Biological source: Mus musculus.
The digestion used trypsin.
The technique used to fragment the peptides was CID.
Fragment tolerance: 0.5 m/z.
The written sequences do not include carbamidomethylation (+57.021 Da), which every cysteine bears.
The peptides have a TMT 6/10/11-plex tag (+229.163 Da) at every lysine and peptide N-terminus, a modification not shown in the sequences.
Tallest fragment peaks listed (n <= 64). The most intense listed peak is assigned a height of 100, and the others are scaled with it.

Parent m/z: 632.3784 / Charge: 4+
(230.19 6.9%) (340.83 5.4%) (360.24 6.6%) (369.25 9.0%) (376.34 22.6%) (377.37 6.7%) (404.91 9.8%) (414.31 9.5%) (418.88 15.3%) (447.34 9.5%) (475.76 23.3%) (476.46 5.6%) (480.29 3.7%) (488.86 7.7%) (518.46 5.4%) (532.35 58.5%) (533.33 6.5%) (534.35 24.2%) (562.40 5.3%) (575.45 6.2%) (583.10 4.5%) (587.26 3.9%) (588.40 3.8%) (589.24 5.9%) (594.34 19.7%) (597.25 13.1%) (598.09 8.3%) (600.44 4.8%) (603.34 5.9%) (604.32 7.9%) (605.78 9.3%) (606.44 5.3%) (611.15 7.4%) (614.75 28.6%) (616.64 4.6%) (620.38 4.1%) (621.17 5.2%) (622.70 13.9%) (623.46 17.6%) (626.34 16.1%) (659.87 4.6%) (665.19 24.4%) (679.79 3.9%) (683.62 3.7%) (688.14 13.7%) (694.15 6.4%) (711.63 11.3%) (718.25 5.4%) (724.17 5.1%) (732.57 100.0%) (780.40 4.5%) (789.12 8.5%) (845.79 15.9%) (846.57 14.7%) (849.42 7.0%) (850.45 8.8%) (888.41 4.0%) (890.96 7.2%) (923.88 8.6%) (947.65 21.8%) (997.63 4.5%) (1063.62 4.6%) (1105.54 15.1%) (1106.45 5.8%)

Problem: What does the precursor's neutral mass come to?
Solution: First m/z − 1.00728, then × 4: 2525.484 Da.

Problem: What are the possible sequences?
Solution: LHLSGVNLPGIHQQGIVSAK
Confidence: secure

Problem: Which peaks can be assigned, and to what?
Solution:
y1	376.34
y2	447.34
y3	534.35
y12++	732.57
y13++	789.12
y16++	923.88
b2	480.29
b4++	340.83
b5++	369.25
b6++	418.88
b7++	475.76
b8	1063.62
b8++	532.35
b15++	890.96
b16++	947.65
y1 isotope	377.37

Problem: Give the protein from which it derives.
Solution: Ras association (RalGDS/AF-6) and pleckstrin homology domains 1 (Raph1, F2Z3U3), residues 1045 to 1064.

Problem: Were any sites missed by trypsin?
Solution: No.

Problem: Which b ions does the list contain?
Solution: b2, b4, b5, b6, b7, b8, b15 and b16.

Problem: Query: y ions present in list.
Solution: y1, y2, y3, y12, y13 and y16.